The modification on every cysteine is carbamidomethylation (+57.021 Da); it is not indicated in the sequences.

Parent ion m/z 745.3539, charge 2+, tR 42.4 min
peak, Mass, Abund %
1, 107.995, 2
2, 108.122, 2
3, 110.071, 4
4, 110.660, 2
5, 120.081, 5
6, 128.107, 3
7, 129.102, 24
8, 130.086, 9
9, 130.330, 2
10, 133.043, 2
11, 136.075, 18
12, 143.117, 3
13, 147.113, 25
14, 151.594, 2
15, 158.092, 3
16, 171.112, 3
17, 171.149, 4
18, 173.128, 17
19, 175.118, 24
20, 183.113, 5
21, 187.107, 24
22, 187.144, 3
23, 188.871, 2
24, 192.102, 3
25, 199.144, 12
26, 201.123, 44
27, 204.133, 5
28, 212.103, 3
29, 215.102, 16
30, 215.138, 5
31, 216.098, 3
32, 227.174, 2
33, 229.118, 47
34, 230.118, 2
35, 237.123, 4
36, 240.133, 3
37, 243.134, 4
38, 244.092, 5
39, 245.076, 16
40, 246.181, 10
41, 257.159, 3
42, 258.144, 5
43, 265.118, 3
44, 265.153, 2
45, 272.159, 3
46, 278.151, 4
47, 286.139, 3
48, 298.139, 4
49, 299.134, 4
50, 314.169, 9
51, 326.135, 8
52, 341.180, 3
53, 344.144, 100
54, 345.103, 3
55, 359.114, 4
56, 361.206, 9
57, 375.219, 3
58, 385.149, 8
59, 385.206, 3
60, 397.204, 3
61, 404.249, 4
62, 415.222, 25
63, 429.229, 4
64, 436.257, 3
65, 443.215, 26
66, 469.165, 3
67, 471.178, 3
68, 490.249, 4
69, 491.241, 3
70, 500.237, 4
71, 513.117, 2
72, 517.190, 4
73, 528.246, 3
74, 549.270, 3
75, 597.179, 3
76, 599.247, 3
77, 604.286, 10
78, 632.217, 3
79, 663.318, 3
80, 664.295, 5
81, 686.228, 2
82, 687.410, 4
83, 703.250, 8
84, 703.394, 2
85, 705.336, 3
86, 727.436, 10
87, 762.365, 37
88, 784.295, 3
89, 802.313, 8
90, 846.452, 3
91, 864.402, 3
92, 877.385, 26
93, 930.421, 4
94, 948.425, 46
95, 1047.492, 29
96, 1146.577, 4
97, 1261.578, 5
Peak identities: 129.10 = y1-H2O; 130.09 = y1-NH3; 143.12 = int VA-CO; 147.11 = y1; 171.11 = int VA; 171.15 = int VV-CO; 187.11 = int DV-CO; 199.14 = int VV; 201.12 = a2; 215.10 = int DV; 216.10 = int TN; 229.12 = b2; 244.09 = int NE; 245.08 = int ED; 246.18 = y2; 286.14 = int VAN(deam); 314.17 = int DVV; 326.14 = b3-H2O; 344.14 = b3; 361.21 = y3; 385.21 = int DVVA; 443.22 = b4; 490.25 = y4; 604.29 = y5; 705.34 = y6; 762.37 = y7; 877.39 = y8; 930.42 = y9-H2O; 948.43 = y9; 1047.49 = y10; 1146.58 = y11; 1261.58 = y12
Suggested sequence: VEDVVAN(deam)GTNEDVK - almost certain, 99%
Modified residues: deamidation on N7 | Calculated mass: 1488.6944 Da | Error: -0.8 ppm | Bonds covered: 12 of 13 | Order not fixed by the main ion series: V1-E2

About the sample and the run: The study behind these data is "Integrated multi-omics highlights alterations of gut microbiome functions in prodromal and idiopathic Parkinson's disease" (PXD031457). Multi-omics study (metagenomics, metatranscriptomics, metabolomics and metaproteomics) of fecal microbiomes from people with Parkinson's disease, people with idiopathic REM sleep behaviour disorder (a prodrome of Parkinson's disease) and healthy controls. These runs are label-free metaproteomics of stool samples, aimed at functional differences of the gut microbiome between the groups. Sample details: organism: human gut metagenome; material: feces. Protease: trypsin. The instrument in this experiment was Q Exactive HF.